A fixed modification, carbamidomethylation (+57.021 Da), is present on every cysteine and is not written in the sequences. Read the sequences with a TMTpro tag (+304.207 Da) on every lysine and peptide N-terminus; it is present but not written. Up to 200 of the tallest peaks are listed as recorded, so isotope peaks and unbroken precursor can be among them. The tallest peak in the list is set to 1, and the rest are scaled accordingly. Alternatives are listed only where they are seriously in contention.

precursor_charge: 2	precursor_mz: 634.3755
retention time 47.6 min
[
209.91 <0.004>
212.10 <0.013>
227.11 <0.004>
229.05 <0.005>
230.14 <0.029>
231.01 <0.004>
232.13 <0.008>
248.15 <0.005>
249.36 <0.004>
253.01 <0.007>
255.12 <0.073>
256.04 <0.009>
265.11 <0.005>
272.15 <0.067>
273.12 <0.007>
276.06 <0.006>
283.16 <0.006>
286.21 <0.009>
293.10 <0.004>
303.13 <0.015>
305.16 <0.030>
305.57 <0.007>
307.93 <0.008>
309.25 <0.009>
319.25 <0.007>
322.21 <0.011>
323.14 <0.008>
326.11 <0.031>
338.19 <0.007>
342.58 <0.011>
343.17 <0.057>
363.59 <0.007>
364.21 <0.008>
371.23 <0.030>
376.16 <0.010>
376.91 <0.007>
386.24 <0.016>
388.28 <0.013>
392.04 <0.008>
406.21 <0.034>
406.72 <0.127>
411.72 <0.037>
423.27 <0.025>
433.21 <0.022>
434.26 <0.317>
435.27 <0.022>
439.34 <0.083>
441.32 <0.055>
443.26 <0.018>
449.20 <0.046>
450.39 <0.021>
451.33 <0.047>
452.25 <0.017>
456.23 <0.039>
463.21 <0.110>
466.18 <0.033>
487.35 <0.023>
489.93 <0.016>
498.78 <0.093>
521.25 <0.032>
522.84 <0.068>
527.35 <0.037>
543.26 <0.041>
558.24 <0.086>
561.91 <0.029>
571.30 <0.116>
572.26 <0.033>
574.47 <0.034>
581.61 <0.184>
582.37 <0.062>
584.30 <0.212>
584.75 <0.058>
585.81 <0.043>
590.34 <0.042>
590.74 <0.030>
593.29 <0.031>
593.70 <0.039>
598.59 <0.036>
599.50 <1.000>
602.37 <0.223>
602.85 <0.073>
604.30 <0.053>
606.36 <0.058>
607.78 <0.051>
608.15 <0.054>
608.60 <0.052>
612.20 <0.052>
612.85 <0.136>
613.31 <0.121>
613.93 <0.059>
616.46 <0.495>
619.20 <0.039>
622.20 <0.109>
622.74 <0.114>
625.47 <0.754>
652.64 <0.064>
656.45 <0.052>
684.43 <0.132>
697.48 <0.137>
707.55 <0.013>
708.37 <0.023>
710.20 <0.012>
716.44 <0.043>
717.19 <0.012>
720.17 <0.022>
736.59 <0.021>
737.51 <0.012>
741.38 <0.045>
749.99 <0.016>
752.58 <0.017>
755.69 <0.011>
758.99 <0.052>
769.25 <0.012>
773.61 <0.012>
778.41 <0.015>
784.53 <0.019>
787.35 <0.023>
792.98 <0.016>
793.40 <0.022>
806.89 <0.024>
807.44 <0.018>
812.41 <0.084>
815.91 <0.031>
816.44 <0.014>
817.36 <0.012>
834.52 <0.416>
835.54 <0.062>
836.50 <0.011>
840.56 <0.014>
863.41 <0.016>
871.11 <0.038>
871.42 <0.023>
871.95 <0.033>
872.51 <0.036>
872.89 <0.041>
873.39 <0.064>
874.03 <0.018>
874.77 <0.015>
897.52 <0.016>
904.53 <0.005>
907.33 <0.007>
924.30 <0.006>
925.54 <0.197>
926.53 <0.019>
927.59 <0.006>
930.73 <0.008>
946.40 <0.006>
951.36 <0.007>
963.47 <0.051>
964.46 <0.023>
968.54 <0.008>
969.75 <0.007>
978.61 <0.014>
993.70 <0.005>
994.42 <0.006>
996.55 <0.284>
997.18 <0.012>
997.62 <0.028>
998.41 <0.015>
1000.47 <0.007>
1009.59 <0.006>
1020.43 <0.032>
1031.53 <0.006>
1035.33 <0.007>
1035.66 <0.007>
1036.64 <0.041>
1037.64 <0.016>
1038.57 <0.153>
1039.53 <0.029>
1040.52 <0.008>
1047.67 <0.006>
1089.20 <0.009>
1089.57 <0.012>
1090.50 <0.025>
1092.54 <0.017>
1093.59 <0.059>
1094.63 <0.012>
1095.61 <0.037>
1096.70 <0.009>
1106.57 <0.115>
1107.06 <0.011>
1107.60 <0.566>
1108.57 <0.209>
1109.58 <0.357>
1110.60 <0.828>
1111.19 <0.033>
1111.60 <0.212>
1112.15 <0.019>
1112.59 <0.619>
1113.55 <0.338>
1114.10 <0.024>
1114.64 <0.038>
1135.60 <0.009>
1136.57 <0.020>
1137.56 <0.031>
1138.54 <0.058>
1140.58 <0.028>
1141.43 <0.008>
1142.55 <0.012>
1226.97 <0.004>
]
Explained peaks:
y2 +PR: 272.15
y3 +A: 343.17
y4 +I: 456.23
y5 +A: 527.35
y6 +G: 584.30
y7 +L: 697.48
y8 +H: 834.52
b1 +E: 434.26
b2 +H: 571.30
b3 +L: 684.43
b4 +G: 741.38
b5 +A: 812.41
b5^2+: 406.72
b6 +I: 925.54
b6^2+: 463.21
b7 +A: 996.55
b7^2+: 498.78
b8 +P: 1093.59
y2-NH3: 255.12
y4-NH3: 439.34
a1: 406.21
a2: 543.26
a3: 656.45
precursor-H2O^2+: 625.47
b1 iso1: 435.27
b2 iso1: 572.26
y8 iso1: 835.54
b6 iso1: 926.53
b8 iso1: 1094.63
First choice: EHLGAIAPR
P(correct): 0.99
Chemical formula: C50[13C]7H95N15[15N]2O15
Theoretical neutral mass: 1266.7369 Da
Cleavages seen: 8 of 8
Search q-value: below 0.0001
From protein: Bifunctional protein GlmU (glmU, A0A291Q9N7)
Location: 46-54
Taxon: Streptomyces formicae
Measured neutral mass: 1266.736 Da
Residues whose order the peaks leave open: none

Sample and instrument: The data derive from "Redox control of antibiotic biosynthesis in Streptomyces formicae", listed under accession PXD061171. Sample: Streptomyces formicae. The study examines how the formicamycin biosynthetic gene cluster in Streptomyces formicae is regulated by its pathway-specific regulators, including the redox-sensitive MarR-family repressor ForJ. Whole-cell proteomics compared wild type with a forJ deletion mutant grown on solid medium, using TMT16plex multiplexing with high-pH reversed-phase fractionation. The sample: material: whole-cell biomass; medium: SFM agar; time: 5 days growth. The proteins were cleaved with trypsin. MS2 spectra: CID, acquired on Orbitrap Eclipse. MS2 resolution: low (0.5 m/z tolerance).